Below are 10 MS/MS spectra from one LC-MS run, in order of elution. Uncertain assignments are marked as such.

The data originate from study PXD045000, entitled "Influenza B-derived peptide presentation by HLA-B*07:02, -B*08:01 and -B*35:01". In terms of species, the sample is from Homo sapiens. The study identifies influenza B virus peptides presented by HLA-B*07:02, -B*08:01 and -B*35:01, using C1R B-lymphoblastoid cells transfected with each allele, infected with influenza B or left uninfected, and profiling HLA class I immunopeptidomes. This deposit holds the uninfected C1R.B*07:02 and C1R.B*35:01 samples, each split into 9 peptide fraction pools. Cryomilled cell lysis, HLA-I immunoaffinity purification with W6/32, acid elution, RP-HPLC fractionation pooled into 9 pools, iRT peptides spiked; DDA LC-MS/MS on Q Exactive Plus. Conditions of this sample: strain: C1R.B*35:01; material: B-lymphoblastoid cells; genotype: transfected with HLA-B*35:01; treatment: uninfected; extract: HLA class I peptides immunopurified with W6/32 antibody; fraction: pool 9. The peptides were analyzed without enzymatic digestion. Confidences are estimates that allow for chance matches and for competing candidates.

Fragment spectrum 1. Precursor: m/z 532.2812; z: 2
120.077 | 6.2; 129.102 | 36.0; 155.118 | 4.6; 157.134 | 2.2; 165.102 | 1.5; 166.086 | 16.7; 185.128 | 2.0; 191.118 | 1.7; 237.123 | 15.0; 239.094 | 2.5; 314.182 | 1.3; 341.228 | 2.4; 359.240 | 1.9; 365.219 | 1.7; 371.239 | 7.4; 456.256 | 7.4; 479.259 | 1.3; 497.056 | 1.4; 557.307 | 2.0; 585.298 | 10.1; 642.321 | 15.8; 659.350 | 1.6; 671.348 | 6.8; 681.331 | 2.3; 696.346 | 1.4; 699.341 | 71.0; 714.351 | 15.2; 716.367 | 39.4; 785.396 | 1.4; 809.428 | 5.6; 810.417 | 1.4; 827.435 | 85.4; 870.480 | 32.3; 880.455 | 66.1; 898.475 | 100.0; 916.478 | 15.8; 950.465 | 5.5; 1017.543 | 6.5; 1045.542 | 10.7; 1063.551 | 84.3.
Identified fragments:
y1 166.086
y2 237.123
y3 365.219
y5 479.259
y9 950.465
b2 185.128
b3 341.228
b4 456.256
b5 585.298
b6 642.321
b7 699.341
b8 827.435
b9 898.475
b7-H2O 681.331
b8-H2O 809.428
b8-NH3 810.417
b9-H2O 880.455
a2 157.134
a5 557.307
a7 671.348
a9 870.480
parent 1063.551
int GGKA 314.182
Possible identities:
1) IARDEGGKAF - 99%
Bond coverage: 9 of 9
Residues whose order the peaks leave open: none

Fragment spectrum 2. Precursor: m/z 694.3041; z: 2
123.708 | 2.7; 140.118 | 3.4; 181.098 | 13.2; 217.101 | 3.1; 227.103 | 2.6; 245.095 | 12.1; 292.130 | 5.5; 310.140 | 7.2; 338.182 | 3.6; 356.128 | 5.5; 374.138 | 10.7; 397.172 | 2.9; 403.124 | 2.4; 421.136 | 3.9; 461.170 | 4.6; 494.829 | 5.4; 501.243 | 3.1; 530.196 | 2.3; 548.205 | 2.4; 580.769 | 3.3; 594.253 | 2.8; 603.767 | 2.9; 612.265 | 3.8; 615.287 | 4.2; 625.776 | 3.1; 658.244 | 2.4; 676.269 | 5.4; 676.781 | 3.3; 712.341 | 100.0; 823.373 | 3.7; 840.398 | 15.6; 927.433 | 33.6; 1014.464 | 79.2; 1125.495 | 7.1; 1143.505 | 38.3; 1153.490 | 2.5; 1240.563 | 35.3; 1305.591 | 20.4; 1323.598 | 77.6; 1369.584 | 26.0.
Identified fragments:
y2 338.182
y3 501.243
y4 615.287
y5 712.341
y6 840.398
y7 927.433
y8 1014.464
y9 1143.505
y10 1240.563
b2 245.095
b3 374.138
b4 461.170
b5 548.205
b6 676.269
b10^2 603.767
y6-NH3 823.373
y9-H2O 1125.495
y10-NH3^2 612.265
b2-CH4SO 181.098
b3-CH4SO 310.140
b3-H2O 356.128
b4-CH4SO 397.172
b5-H2O 530.196
b6-H2O 658.244
a2 217.101
int PE 227.103
Possible identities:
1) M(+15.99)PESSQPNYRY - 99%
Bond coverage: 10 of 10
Residues whose order the peaks leave open: none

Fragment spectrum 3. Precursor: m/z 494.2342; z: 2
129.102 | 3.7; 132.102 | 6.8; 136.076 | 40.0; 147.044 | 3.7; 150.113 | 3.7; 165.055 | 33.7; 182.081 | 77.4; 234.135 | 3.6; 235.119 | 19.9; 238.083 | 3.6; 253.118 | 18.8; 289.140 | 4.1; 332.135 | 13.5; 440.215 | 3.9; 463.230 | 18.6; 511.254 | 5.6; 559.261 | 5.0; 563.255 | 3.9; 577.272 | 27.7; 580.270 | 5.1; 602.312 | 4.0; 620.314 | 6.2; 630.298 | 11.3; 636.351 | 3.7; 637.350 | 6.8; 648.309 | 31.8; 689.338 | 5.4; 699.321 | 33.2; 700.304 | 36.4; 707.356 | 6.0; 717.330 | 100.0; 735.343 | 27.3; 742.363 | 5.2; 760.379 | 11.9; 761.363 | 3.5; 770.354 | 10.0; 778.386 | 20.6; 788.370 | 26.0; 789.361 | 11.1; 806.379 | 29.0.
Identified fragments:
y1 182.081
y2 253.118
b2 235.119
b4 463.230
b5 577.272
b5^2 289.140
b6 648.309
b7 735.343
b8 806.379
b3-H2O 332.135
b5-H2O 559.261
b6-H2O 630.298
b7-H2O 717.330
b8-H2O 788.370
a6 620.314
a8 778.386
int PDIN 440.215
int PDINA 511.254
Imm-Y 136.076
Possible identities:
1) HPDINASAY - 99%
Bond coverage: 6 of 8
Residues whose order the peaks leave open: H1-P2, D3-I4

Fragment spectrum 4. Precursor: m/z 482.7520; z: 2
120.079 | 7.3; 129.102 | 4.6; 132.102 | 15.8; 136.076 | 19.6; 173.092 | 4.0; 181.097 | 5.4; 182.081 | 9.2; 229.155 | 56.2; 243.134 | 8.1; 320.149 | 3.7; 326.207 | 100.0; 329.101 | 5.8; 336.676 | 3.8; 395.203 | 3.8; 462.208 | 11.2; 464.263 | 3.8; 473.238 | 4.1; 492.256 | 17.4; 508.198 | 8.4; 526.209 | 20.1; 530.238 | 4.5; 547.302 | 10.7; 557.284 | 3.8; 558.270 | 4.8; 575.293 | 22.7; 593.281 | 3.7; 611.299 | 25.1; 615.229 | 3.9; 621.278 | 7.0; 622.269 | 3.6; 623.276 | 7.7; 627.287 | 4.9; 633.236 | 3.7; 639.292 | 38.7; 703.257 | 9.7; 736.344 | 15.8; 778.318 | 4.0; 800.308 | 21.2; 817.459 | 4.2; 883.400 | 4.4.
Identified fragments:
y1 132.102
y2 229.155
y3 326.207
y8 817.459
b5 526.209
b6 639.292
b6^2 320.149
b7 736.344
b2-CH4SO 181.097
b5-CH4SO 462.208
b5-H2O 508.198
b6-CH4SO 575.293
b6-H2O 621.278
a6 611.299
int GSHL 395.203
int PGSHL 492.256
Possible identities:
1) M(+15.99)PGSHLPPL - 99%
Bond coverage: 5 of 8
Residues whose order the peaks leave open: P2-H5

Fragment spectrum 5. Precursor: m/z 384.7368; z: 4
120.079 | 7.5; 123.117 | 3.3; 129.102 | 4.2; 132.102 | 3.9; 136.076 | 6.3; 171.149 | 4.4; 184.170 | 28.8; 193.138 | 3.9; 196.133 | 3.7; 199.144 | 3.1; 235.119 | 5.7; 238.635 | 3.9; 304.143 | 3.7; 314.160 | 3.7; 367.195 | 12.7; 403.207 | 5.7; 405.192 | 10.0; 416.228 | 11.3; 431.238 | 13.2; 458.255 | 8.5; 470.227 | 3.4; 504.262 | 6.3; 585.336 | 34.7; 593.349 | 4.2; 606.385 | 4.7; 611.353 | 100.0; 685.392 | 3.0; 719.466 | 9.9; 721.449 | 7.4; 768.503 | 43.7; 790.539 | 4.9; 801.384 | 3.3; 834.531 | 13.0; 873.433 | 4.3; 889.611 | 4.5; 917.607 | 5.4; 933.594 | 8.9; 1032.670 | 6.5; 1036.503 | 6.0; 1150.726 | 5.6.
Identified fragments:
y5 593.349
y6 721.449
y7 834.531
y8 933.594
y9 1032.670
b2 304.143
b3 405.192
b4 504.262
Possible identities:
1) RM(+15.99)TVVVLKARHLP - 90%
Bond coverage: 7 of 12
Residues whose order the peaks leave open: R1-M2, A9-P13

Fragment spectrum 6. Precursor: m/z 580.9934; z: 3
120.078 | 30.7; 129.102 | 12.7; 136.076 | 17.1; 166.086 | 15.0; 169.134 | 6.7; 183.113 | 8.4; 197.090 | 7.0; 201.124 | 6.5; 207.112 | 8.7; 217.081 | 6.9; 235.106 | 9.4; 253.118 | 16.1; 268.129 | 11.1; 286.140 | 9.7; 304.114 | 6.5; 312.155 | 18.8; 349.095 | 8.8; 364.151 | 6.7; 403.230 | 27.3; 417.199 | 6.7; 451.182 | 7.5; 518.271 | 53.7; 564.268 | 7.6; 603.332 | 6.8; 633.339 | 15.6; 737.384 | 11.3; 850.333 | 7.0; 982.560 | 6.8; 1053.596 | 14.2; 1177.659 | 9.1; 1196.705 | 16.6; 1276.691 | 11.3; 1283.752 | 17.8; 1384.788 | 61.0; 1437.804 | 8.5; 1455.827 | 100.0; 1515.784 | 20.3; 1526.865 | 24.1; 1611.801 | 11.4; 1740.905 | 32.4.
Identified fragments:
y3 403.230
y10 1196.705
y11 1283.752
y12 1384.788
y13 1455.827
y14 1526.865
b3 286.140
b2-H2O 197.090
b3-H2O 268.129
Possible identities:
1) (+42.01)-ATAATSPALKRLDLRD - 90%
Bond coverage: 6 of 15
Residues whose order the peaks leave open: A1-T2, P7-D13, L14-D16

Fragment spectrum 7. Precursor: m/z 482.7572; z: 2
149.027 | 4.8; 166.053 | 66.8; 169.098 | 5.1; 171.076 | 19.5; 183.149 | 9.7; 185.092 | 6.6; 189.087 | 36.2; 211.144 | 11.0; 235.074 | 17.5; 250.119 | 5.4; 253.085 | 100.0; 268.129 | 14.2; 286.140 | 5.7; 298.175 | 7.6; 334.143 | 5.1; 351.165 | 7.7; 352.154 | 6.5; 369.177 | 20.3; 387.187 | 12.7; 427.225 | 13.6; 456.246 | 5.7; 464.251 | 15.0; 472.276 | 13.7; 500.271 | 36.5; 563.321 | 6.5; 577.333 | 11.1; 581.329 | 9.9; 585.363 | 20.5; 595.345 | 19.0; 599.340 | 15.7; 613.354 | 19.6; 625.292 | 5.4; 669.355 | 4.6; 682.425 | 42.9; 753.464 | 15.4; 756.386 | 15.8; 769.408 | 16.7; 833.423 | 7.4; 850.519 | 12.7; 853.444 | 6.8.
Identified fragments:
y1 166.053
y2 253.085
y3 352.154
b2 211.144
b3 298.175
b5 500.271
b6 613.354
y2-CH4SO 189.087
y2-H2O 235.074
y3-H2O 334.143
b6-H2O 595.345
a2 183.149
a5 472.276
a6 585.363
int PS 185.092
int PST-H2O 268.129
int PST 286.140
int PSTT 387.187
int PSTTIV 599.340
Possible identities:
1) LPSTTIVSM(+15.99) - 98%
Bond coverage: 6 of 8
Residues whose order the peaks leave open: L1-P2

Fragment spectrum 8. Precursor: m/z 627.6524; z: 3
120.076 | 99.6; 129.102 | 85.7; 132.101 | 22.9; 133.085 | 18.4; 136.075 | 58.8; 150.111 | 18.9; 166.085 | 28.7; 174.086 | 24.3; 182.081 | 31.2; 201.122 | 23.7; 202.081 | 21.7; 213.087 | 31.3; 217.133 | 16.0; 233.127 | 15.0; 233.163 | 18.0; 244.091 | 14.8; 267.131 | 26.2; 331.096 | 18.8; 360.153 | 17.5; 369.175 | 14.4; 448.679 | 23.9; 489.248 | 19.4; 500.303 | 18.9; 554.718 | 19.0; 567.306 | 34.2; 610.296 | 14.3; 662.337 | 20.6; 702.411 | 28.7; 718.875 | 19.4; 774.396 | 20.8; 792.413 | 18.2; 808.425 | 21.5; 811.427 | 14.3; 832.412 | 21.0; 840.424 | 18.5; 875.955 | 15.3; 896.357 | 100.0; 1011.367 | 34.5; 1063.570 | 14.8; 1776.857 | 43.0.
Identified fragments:
y11^2 662.337
y12^2 718.875
y14^2 840.424
b2 202.081
y2-NH3 244.091
y13-NH3^2 774.396
y14-CH4SO^2 808.425
a2 174.086
Possible identities:
1) NSDQLSM(+15.99)LRNKLFGQN - 60%

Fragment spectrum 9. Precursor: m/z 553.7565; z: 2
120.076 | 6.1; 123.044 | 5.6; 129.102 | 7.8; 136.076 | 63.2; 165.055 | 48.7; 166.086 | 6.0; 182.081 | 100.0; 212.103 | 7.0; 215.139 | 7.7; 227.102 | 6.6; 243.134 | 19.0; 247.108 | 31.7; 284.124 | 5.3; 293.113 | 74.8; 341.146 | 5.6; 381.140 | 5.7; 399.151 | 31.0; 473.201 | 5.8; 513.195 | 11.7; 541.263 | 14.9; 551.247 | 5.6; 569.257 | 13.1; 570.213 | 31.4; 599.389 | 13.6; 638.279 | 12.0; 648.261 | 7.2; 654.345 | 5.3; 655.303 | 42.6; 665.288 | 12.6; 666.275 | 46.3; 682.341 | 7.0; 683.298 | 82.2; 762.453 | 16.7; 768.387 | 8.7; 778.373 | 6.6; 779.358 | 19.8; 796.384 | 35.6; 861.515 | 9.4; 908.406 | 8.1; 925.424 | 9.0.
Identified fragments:
y1 182.081
b2 212.103
b3 341.146
b5 513.195
b6 570.213
b7 683.298
b8 796.384
b9 925.424
y2-H2O 293.113
b4-NH3 381.140
b7-H2O 665.288
b7-NH3 666.275
b8-H2O 778.373
b8-NH3 779.358
b9-NH3 908.406
a7 655.303
a8 768.387
int LE-CO 215.139
int PE 227.102
int LE 243.134
int PEG 284.124
int PEGD 399.151
int PEGDGL 569.257
Imm-Y 136.076
Possible identities:
1) NPEGDGLLEY - 99%
Bond coverage: 7 of 9
Residues whose order the peaks leave open: N1-P2, G4-D5

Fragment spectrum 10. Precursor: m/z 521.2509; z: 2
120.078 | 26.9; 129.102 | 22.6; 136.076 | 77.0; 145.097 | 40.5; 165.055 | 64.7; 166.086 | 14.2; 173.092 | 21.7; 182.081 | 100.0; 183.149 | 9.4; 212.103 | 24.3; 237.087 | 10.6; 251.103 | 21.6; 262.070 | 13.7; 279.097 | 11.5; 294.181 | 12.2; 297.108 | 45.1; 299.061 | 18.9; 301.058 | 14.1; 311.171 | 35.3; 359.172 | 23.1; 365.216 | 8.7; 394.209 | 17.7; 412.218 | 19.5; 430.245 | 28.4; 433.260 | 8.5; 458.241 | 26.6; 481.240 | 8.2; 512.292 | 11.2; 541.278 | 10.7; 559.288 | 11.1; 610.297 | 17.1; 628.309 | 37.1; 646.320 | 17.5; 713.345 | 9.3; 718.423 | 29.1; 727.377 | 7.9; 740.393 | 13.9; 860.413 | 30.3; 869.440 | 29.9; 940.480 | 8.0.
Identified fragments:
y1 182.081
y2 297.108
b3 359.172
b4 458.241
b5 559.288
b6 646.320
b8 860.413
y2-H2O 279.097
b5-H2O 541.278
b6-H2O 628.309
b7-H2O 727.377
a4 430.245
int PN 212.103
int PNV 311.171
int PNVT 412.218
Imm-Y 136.076
Possible identities:
1) FPNVTSVDY - 98%
Bond coverage: 6 of 8
Residues whose order the peaks leave open: F1-N3